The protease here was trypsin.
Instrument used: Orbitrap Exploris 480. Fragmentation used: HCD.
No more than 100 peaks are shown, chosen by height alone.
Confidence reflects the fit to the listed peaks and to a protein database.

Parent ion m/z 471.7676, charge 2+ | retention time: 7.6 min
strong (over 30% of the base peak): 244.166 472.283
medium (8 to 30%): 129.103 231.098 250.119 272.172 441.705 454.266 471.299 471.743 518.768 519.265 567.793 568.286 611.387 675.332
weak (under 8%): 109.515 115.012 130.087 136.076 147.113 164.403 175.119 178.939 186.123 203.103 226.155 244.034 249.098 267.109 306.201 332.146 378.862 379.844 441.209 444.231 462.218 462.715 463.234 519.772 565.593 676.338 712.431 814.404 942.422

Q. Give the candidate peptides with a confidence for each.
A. TETPAAKPK
Probability: 99%

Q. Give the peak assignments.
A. y1 at 147.113; y2 at 244.166; y6 at 611.387; y6++ at 306.201; y7 at 712.431; b2 at 231.098; b3 at 332.146; y1-H2O at 129.103; y1-NH3 at 130.087; y2-H2O at 226.155; a2 at 203.103